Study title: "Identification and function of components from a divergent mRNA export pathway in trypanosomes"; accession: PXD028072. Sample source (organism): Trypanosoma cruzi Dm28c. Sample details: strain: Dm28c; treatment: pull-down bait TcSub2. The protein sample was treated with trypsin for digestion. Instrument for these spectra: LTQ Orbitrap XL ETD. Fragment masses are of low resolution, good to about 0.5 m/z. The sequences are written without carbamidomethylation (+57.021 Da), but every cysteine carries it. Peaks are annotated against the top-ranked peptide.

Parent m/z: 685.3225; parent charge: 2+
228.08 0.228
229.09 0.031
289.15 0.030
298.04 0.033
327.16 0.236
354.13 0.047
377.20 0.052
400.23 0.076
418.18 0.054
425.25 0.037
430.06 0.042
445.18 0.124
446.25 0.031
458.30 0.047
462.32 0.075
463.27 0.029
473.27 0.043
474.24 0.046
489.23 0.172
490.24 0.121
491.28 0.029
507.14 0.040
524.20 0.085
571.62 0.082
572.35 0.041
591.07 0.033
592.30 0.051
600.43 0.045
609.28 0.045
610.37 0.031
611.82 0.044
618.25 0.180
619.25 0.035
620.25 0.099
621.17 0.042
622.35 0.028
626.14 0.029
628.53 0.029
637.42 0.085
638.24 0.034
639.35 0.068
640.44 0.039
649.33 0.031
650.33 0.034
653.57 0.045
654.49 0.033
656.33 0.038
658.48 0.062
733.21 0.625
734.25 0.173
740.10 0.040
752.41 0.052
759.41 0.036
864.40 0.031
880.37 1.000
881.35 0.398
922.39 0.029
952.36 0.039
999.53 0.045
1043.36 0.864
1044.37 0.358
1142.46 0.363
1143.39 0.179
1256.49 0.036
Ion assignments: 228.08 b2, 289.15 y3, 327.16 b3, 400.23 y4-H2O, 418.18 y4, 462.32 a4, 473.27 b4-NH3, 489.23 y5, 490.24 b4, 491.28 b4 iso1, 571.62 y10 2+, 609.28 a5, 618.25 y6, 620.25 b5-NH3, 621.17 b5-NH3 iso1, 637.42 b5, 638.24 b5 iso1, 733.21 y7, 734.25 y7 iso1, 752.41 b6, 864.40 b7-NH3, 880.37 y8, 952.36 b8, 1043.36 y9, 1044.37 y9 iso1, 1142.46 y10, 1143.39 y10 iso1, 1256.49 y11
ID: INVYFDEAT[Formyl]GGR 0.90
Modified residues: formylation on T9
Molecular formula: C60H88N16O21
Calculated mass: 1368.6310 Da
Cleavages seen: 9 of 11
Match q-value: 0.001
Observed mass: 1368.630 Da